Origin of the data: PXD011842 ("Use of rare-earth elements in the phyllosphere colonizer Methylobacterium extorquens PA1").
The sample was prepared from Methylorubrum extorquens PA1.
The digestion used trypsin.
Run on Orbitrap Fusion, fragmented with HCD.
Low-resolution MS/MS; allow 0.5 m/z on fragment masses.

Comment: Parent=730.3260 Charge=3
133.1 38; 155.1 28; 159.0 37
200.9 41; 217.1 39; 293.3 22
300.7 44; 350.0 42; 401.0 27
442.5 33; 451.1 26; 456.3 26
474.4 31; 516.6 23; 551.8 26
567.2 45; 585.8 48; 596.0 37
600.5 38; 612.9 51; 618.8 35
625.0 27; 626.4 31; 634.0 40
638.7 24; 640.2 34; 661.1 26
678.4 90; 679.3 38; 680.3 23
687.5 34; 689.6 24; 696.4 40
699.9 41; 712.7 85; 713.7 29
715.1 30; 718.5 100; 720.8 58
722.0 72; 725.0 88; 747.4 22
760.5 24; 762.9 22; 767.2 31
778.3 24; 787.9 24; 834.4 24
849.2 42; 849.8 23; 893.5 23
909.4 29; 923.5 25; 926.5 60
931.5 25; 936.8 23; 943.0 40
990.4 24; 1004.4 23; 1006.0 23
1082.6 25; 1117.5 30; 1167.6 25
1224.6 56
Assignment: SGC(cam)GMAQAAMGPFYC(cam)PLDKK (highly likely, 90%)
Bond coverage: 8 of 19
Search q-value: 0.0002
Observed mass: 2187.956 Da
Residues the ladder does not order: S1-C3, G4-M5, A6-A9, P12-F13, P16-K20
Peak identities: y5 600.5 | y6 760.5 | y7 923.5 | y9 1167.6 | y10 1224.6 | y10(2+) 612.9 | y11(2+) 678.4 | y15(2+) 849.2 | y17(2+) 943.0 | b9 834.4 | b13(2+) 634.0 | b10-18(2+) 474.4 | b11-18 1004.4 | b13-18(2+) 625.0